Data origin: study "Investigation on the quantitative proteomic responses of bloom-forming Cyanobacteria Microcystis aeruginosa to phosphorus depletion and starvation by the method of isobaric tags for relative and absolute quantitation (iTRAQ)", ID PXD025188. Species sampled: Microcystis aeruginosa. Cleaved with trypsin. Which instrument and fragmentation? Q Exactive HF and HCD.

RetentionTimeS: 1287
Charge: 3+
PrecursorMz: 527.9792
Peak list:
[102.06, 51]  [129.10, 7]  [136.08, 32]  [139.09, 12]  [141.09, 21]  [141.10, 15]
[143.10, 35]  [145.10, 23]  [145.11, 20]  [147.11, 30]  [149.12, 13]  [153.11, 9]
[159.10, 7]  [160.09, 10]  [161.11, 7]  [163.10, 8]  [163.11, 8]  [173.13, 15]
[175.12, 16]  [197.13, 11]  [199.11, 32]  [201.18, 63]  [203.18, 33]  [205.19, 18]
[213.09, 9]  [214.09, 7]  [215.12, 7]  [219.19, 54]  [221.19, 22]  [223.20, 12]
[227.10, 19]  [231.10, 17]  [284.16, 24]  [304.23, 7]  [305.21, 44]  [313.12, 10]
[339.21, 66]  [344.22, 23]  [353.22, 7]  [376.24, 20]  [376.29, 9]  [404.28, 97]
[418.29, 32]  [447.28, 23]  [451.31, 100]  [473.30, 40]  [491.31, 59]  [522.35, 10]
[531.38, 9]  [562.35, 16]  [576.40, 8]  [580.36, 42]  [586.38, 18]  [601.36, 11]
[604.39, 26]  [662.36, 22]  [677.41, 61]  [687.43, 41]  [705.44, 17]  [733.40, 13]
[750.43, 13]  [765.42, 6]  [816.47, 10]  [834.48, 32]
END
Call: (itraq8)-VSLTEAPEK(itraq8) [0.99]
Molecular formula: C56[13C]14H120N16[15N]2O22
Explained intensity: 52%
Backbone bonds with an ion: 8 of 8
Protein: 4-hydroxy-3-methylbut-2-en-1-yl diphosphate synthase (ferredoxin) (ispG, B0JJJ8)
Protein positions: 283-291
Interpreted peaks: 102.06: imm E; 199.11: int(PE-CO); 213.09: int(TE-H2O); 227.10: int(PE); 231.10: int(TE); 305.21: tag ion; 339.21: y(3)++; 404.28: b(1); 451.31: y(1); 473.30: b(2)-H2O; 491.31: b(2); 562.35: y(2)-H2O; 576.40: a(3); 580.36: y(2); 586.38: b(3)-H2O; 604.39: b(3); 677.41: y(3); 687.43: b(4)-H2O; 705.44: b(4); 816.47: b(5)-H2O; 834.48: b(5)